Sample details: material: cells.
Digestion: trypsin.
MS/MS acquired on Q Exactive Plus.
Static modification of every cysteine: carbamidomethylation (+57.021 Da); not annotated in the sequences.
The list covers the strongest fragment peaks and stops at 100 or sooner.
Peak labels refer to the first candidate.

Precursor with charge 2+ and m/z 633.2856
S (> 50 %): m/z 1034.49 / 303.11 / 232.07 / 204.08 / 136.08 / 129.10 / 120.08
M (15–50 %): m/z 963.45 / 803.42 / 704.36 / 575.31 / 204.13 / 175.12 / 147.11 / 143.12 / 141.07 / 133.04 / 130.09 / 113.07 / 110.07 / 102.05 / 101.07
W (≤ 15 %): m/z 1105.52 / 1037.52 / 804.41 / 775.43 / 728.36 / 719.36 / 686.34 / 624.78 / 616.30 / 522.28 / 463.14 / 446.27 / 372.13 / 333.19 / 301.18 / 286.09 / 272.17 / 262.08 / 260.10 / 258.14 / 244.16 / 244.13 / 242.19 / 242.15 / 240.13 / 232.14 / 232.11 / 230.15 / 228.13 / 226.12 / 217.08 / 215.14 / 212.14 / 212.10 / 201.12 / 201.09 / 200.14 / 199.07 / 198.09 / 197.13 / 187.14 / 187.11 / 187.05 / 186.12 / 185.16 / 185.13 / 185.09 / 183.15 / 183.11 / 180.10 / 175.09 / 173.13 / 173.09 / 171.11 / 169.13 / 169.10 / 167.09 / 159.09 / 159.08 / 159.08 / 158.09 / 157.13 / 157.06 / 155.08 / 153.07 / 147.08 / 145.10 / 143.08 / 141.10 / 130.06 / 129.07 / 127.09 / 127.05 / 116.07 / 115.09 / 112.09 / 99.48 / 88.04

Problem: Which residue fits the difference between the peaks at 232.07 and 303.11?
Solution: Between the peaks lies a gap of 71.04, matching alanine (A), for which the residue mass is 71.04.

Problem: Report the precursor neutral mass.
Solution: 1264.557 Da, i.e. (m/z − 1.00728) × 2.

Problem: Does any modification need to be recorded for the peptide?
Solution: No, nothing to report.

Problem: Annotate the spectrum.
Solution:
  175.12 y1
  232.14 y2
  333.19 y3
  446.27 y4
  575.31 y5
  704.36 y6
  803.42 y7
  963.45 y8
  1034.49 y9
  1105.52 y10
  232.07 b2
  303.11 b3
  463.14 b4
  158.09 y1-NH3
  686.34 y6-H2O
  133.04 a1
  204.08 a2
  102.05 imm E
  112.09 imm R-NH3

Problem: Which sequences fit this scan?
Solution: CAACVEELTGR
Reliability: 99%